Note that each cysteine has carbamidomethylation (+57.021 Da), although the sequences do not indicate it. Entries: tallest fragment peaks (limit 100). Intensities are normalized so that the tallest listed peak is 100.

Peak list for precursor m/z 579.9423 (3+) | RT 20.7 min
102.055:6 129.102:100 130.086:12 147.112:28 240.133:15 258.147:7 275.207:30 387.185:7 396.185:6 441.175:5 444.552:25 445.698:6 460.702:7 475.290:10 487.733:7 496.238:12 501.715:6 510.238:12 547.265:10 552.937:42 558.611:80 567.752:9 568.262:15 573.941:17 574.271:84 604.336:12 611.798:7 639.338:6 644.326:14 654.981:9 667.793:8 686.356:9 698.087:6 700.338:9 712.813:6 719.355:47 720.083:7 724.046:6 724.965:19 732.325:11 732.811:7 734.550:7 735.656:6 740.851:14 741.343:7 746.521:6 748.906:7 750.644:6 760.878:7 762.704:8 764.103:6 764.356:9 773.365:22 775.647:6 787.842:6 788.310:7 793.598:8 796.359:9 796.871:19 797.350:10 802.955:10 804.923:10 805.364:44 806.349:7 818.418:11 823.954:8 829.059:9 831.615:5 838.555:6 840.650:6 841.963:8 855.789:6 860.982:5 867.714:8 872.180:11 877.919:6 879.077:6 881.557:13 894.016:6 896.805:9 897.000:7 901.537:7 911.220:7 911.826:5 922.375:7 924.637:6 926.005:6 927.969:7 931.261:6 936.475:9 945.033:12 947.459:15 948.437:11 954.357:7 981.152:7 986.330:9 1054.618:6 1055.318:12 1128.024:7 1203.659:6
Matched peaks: Imm-E = 102.055, y1-18 = 129.102, y1-17 = 130.086, y1 = 147.112, b2-18 = 240.133, b2 = 258.147, y2 = 275.207, b3 = 387.185, b6(2+) = 396.185, b7(2+) = 460.702, y4 = 475.290, b8(2+) = 510.238, precursor-64(3+) = 558.611, b9(2+) = 567.752, precursor-18(3+) = 573.941, precursor-17(3+) = 574.271, y5 = 604.336, y10(2+) = 611.798, b5 = 644.326, b11(2+) = 667.793, y6 = 719.355, b12(2+) = 732.325, y12(2+) = 740.851, b6-18 = 773.365, b13-17(2+) = 787.842, b13(2+) = 796.359, y13(2+) = 805.364, y7 = 818.418, y8 = 947.459
Top candidate: KEEEKM(ox)EVDEAEKK
Confidence: 0.99
Mods: oxidation on M6; Monoisotopic mass: 1736.8138 Da; Precursor error: -5.0 ppm

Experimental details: Material from Homo sapiens was analysed. Digestion protease: trypsin. Acquired with HCD fragmentation.